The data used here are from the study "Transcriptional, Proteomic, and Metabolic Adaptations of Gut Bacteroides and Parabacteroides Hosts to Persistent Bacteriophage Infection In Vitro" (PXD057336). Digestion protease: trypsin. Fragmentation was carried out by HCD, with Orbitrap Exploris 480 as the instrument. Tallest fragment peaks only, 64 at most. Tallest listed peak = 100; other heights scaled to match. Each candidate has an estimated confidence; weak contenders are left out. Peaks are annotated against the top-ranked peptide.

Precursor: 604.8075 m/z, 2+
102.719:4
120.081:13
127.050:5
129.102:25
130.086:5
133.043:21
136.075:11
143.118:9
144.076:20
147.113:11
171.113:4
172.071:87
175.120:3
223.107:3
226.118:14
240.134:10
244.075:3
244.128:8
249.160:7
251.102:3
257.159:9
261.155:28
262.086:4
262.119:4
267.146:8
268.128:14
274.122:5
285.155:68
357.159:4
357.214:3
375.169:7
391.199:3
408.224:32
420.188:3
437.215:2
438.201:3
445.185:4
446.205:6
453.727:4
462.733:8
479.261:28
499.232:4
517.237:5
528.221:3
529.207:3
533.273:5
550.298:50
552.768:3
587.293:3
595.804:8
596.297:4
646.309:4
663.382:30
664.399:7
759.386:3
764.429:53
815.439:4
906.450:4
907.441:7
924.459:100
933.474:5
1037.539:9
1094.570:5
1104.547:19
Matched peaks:
- y1 +K, 147.113
- y2 +N, 261.155
- y3 +F, 408.224
- y4 +A, 479.261
- y5 +A, 550.298
- y6 +I, 663.382
- y7 +T, 764.429
- y8 +C(cam), 924.459
- y8++, 462.733
- y9 +L, 1037.539
- y10 +G, 1094.570
- b2 +NG, 172.071
- b3 +L, 285.155
- b4 +C(cam), 445.185
- y1-H2O, 129.102
- y1-NH3, 130.086
- y2-NH3, 244.128
- y3-NH3, 391.199
- y5-NH3, 533.273
- y8-H2O, 906.450
- y8-NH3, 907.441
- y8-H2O++, 453.727
- b3-H2O, 267.146
- b3-NH3, 268.128
- b5-H2O, 528.221
- b5-NH3, 529.207
- a2, 144.076
- a3, 257.159
- precursor-H2O++, 595.804
- precursor-NH3++, 596.297
- int GL-CO, 143.118
- int GL, 171.113
- int C(cam)T-H2O, 244.075
- int C(cam)T, 262.086
- int FN, 262.119
- int LC(cam), 274.122
- int LC(cam)T-H2O, 357.159
- int TIAA, 357.214
- int LC(cam)T, 375.169
- int C(cam)TIA, 446.205
- imm F, 120.081
- imm C(cam), 133.043
Peptide candidates:
1. NGLC(cam)TIAAFNK (0.99)
Intensity explained: 85%
Bonds covered: 10 of 10
Species: Bacteroides intestinalis
Neutral mass: 1207.600 Da